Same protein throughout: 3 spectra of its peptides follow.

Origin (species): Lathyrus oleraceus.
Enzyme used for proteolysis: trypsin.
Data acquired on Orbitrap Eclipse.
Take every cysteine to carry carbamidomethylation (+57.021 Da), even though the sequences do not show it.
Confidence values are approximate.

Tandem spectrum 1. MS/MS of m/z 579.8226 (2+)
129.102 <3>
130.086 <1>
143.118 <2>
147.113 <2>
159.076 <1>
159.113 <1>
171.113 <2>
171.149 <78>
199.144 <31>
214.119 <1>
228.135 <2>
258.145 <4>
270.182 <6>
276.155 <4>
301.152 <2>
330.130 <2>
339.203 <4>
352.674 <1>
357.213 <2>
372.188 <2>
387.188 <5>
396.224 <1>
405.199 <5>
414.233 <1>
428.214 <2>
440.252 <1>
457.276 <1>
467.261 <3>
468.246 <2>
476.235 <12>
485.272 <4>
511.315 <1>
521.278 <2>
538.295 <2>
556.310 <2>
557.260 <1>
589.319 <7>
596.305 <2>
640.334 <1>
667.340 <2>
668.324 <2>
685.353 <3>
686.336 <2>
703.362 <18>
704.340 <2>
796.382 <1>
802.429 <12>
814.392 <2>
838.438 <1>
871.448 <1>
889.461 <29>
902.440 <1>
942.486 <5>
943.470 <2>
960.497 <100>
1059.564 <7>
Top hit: VVASVNLAEEK (99%)
Matched peaks: y1-H2O 129.102 | y1-NH3 130.086 | internal VA-CO 143.118 | y1 147.113 | internal AS 159.076 | internal VA 171.113 | a2 171.149 | b2 199.144 | internal VN 214.119 | internal NL 228.135 | y2-H2O 258.145 | b3 270.182 | y2 276.155 | internal SVN 301.152 | internal AEE 330.130 | b4-H2O 339.203 | b4 357.213 | internal ASVN 372.188 | y3-H2O 387.188 | y3 405.199 | internal SVNL 414.233 | internal NLAE 428.214 | y4 476.235 | y10-H2O²⁺ 521.278 | y5 589.319 | y6-H2O 685.353 | y6-NH3 686.336 | y6 703.362 | y7 802.429 | y8-H2O 871.448 | y8 889.461 | y9-H2O 942.486 | y9-NH3 943.470 | y9 960.497 | y10 1059.564

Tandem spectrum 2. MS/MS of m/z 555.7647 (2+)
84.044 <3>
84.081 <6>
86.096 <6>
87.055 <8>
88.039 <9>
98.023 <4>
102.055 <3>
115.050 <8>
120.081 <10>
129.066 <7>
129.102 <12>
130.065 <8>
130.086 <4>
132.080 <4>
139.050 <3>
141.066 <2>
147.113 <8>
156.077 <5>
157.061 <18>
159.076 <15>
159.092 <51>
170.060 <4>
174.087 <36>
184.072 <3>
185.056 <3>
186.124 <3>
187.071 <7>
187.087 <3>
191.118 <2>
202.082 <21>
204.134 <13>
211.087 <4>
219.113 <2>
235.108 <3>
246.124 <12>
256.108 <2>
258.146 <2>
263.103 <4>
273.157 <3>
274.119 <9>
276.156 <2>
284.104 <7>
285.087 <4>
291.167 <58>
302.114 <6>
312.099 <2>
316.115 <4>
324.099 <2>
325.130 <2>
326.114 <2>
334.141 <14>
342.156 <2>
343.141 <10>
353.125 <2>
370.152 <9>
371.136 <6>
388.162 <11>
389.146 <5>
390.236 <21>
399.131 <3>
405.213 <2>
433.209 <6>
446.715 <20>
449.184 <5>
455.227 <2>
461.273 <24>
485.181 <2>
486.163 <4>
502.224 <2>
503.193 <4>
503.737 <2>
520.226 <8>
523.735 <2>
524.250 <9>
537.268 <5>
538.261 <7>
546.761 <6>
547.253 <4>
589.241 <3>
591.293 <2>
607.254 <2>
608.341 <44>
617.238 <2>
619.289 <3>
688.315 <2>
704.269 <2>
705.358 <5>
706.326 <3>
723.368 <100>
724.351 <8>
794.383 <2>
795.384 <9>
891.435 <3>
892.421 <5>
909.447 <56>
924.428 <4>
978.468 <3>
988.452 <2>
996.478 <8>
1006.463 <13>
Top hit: NSWDFAVSGK (99%)
Matched peaks: K-NH3 immonium 84.081 | a1 87.055 | D immonium 88.039 | F immonium 120.081 | y1-H2O 129.102 | y1-NH3 130.086 | y1 147.113 | W immonium 159.092 | a2 174.087 | b2-H2O 184.072 | b2-NH3 185.056 | y2-H2O 186.124 | internal FA-CO 191.118 | b2 202.082 | y2 204.134 | internal FA 219.113 | internal DF-CO 235.108 | internal SW-CO 246.124 | internal SW-H2O 256.108 | internal AVS 258.146 | internal DF 263.103 | y3-H2O 273.157 | internal SW 274.119 | y3 291.167 | internal WD 302.114 | internal DFA 334.141 | b3-H2O 370.152 | b3-NH3 371.136 | b3 388.162 | internal SWD 389.146 | y4 390.236 | internal FAVS 405.213 | internal DFAV 433.209 | y8-NH3²⁺ 446.715 | internal WDF 449.184 | y8²⁺ 455.227 | y5 461.273 | b4-H2O 485.181 | b4-NH3 486.163 | b4 503.193 | prec-H2O²⁺ 546.761 | prec-NH3²⁺ 547.253 | y6 608.341 | b6-NH3 704.269 | y7-H2O 705.358 | y7 723.368 | y8-H2O 891.435 | y8-NH3 892.421 | y8 909.447 | y9-H2O 978.468 | y9 996.478

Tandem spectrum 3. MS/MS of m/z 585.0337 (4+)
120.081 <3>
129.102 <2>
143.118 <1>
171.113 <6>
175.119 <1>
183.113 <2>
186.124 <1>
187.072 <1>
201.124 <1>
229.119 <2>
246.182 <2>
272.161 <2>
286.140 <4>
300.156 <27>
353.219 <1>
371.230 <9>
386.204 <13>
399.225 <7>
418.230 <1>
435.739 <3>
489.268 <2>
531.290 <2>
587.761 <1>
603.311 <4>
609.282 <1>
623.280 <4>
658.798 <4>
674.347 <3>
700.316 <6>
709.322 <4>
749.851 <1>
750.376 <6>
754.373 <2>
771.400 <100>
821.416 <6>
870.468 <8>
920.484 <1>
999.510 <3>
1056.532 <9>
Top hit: GKYDLDHNSSGAATVAFNAGDVK (99%)
Matched peaks: F immonium 120.081 | y1-H2O 129.102 | b2 186.124 | y2 246.182 | y4 418.230 | y5 489.268 | b11²⁺ 587.761 | y6 603.311 | b12²⁺ 623.280 | b13²⁺ 658.798 | b14-H2O²⁺ 700.316 | b14²⁺ 709.322 | b15-H2O²⁺ 749.851 | y7 750.376 | y8 821.416 | y9 920.484

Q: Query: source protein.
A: Outer envelope pore protein 24, chloroplastic (OEP24, O49929, Pisum sativum).

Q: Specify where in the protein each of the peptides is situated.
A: GKYDLDHNSSGAATVAFNAGDVK (7-29), NSWDFAVSGK (145-154), VVASVNLAEEK (188-198).

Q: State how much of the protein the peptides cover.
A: 21% of the protein: 44 of 213 residues.